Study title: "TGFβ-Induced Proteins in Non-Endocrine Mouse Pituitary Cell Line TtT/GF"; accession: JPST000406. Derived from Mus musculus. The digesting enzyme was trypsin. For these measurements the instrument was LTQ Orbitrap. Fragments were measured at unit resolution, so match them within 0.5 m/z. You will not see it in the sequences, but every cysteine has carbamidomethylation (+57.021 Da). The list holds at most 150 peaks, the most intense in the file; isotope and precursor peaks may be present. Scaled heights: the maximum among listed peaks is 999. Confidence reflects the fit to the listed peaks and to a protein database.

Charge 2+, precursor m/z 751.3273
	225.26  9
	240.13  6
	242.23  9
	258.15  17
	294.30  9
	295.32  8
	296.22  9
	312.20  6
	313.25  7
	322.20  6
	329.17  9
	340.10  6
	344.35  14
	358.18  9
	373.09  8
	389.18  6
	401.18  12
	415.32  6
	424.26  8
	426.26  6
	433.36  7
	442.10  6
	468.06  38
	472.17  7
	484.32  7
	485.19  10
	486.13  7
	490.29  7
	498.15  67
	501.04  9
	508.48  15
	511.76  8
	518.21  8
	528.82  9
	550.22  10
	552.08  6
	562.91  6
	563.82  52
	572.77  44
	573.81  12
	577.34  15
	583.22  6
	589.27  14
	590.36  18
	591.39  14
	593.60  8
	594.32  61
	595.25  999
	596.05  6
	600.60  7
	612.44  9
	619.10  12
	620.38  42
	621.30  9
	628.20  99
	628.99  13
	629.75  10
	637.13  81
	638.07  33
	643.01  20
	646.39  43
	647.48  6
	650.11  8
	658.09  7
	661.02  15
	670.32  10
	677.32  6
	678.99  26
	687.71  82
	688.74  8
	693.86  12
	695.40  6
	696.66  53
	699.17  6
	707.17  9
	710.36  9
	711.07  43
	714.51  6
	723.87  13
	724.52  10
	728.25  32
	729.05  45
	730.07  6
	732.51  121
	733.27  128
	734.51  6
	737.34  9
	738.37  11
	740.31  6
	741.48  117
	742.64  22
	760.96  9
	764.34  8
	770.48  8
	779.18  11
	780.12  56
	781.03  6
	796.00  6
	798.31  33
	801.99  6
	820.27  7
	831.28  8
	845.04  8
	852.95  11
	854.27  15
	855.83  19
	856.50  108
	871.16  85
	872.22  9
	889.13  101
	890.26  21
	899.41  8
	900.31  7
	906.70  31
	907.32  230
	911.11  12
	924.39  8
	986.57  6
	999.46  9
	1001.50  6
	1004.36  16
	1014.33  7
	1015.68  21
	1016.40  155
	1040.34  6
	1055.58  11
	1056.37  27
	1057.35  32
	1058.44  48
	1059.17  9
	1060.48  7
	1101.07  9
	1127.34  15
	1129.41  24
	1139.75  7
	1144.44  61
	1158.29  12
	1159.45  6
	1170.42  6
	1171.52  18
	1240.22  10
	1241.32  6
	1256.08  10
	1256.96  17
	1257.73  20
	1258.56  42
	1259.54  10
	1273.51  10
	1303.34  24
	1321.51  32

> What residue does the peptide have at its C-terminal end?
Arginine (R)

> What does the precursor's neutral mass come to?
The value is 1500.640 Da, the product of (m/z − 1.00728) and 2.

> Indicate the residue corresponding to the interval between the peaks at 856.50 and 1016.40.
Here the gap is 159.90, a match for cysteine (C) with carbamidomethylation with its residue mass of 160.03.

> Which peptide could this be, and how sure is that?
{"EVEQCTCPPGYR[Label:13C(6)]": 0.99}

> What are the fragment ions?
y4: 498.15
y5: 595.25
y7: 856.50
y8: 1016.40
y9: 1144.44
y9++: 572.77
y10++: 637.13
b5: 646.39
b7: 907.32
b11: 1321.51
y9-H2O++: 563.82
b4-H2O: 468.06
b5-H2O: 628.20
b11-H2O: 1303.34
b5 M+1: 647.48

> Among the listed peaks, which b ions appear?
b5, b7 and b11.

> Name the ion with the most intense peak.
The signal at m/z 595.25 is annotated y5: the last 5 residues (PPGYR), charge 1+.

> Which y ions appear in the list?
y4, y5, y7, y8, y9 and y10.